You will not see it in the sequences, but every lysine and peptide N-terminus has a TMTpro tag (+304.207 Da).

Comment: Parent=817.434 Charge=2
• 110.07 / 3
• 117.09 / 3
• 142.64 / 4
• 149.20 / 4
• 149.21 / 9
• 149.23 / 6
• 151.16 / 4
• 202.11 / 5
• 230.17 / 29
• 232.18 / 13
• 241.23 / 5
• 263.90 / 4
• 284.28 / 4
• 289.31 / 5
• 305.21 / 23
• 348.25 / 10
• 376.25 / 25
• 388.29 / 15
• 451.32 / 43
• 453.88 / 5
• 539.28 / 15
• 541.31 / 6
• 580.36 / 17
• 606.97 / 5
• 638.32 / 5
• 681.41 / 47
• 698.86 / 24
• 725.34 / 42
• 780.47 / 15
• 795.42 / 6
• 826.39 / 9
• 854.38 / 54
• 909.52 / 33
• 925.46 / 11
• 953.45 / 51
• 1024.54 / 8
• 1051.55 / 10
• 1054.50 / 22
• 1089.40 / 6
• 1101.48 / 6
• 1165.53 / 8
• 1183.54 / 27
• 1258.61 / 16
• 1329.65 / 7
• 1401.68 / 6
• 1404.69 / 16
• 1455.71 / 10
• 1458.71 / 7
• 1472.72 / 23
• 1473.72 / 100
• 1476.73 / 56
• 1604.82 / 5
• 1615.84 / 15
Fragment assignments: b5 (854.38); b6 (953.45); y3 (681.41); y1 (451.32); b4 (725.34); y5 (909.52); b8 (1183.54); b1 (376.25); whole tag (305.21); b7 (1054.50); y2 (580.36); y8 (1258.61); b2 (539.28); y4 (780.47); a6 (925.46); a1 (348.25); a5 (826.39); b8-18 (1165.53); y6 (1024.54)
Shortlist:
* AM[Dioxidation]ADEVTEK - fairly confident, 90%
Theoretical neutral mass: 1632.8526 Da; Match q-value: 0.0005; Measured neutral mass: 1632.853 Da; Stretches of unproven order: none

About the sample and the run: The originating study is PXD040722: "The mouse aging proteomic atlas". The specimen is from Mus musculus. Recorded for this sample: strain: C57BL/6J; genotype: wild type; mixed in run: ages 6, 15, 24 and 30 months. The proteins had been digested by trypsin. MS/MS acquired on Orbitrap Fusion Lumos.